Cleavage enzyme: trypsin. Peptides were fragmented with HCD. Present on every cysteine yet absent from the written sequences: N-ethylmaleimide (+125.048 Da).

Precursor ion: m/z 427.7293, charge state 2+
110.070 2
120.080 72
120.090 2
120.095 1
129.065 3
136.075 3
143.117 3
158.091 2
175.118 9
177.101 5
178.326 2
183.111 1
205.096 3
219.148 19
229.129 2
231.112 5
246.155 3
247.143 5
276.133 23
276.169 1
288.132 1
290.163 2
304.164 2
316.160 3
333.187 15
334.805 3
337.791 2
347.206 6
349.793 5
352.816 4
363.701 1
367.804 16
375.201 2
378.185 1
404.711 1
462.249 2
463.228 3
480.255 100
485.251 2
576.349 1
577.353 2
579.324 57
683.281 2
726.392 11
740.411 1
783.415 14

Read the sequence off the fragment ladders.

The precursor has m/z 427.7293 and charge 2+, which gives a neutral mass of 853.444 Da.

With water plus a proton (19.018) as the starting point, the y ladder from the C-terminus reads:
y1 175.118: +156.100 = R
y2 246.155: +71.037 = A
y3 333.187: +87.032 = S
y4 480.255: +147.068 = F
y5 579.324: +99.069 = V
y6 726.392: +147.068 = F
y7 783.415: +57.023 = G
Remainder from the last y ion to MH+: 71.04 = A

The b ladder begins at 1.007 (a proton) and is read from the N-terminus:
b? 129.065: +128.058 = possibly Q, or A + G
b? 276.133: +147.068 = F
b? 375.201: +99.068 = V

The peptide that matches is AGFVFSAR, with a calculated mass of 853.445 Da.

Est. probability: 0.99
Peaks accounted for:
| m/z | ion |
|---|---|
| 120.08 | imm(F) |
| 129.07 | b2 |
| 158.09 | y1-NH3 |
| 175.12 | y1 |
| 177.10 | internal GF-CO |
| 205.10 | internal GF |
| 219.15 | internal FV-CO |
| 229.13 | y2-NH3 |
| 246.16 | y2 |
| 247.14 | internal FV |
| 276.13 | b3 |
| 290.16 | y5++ |
| 304.16 | internal GFV |
| 316.16 | y3-NH3 |
| 333.19 | y3 |
| 347.21 | a4 |
| 363.70 | y6++ |
| 375.20 | b4 |
| 462.25 | y4-H2O |
| 463.23 | y4-NH3 |
| 480.26 | y4 |
| 579.32 | y5 |
| 726.39 | y6 |
| 783.42 | y7 |